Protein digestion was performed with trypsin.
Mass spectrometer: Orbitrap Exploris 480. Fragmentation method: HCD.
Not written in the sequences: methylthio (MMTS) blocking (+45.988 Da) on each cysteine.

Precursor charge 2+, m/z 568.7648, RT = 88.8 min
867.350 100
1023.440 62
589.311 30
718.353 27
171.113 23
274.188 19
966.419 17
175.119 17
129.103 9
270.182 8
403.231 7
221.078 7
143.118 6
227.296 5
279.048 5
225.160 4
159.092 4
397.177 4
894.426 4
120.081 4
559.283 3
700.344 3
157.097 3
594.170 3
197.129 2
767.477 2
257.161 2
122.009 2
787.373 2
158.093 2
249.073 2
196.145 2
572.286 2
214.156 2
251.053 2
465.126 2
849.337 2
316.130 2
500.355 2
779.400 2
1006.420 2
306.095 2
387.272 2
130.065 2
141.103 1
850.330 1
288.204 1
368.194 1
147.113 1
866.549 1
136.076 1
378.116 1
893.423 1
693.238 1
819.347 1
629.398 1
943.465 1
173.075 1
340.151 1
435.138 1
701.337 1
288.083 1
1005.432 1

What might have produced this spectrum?
#1 LGVCEWEVR 99%

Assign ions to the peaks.
- 867.350: y(6)+
- 1023.440: y(8)+
- 589.311: y(4)+
- 718.353: y(5)+
- 171.113: b(2)+
- 274.188: y(2)+
- 966.419: y(7)+
- 175.119: y(1)+
- 129.103: internal GV-CO
- 270.182: b(3)+
- 403.231: y(3)+
- 221.078: internal VC-CO
- 143.118: a(2)+
- 279.048: internal CE
- 159.092: Imm-W
- 700.344: y(5)-H2O+
- 157.097: internal GV
- 594.170: internal CEWE
- 257.161: y(2)-NH3+
- 158.093: y(1)-NH3+
- 249.073: internal VC
- 572.286: y(4)-NH3+
- 251.053: internal CE-CO
- 465.126: internal CEW
- 849.337: y(6)-H2O+
- 316.130: internal EW
- 1006.420: y(8)-NH3+
- 306.095: internal GVC
- 850.330: y(6)-NH3+
- 378.116: internal VCE
- 435.138: internal GVCE
- 1005.432: y(8)-H2O+

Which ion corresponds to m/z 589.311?
Ion y(4)+ is the peak at m/z 589.311: the last 4 residues (WEVR), charge 1+.

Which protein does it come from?
Acetyl-CoA carboxylase 1 (ACC1, Q38970), residues 1424 to 1432; number of other genes with the same peptide: 8.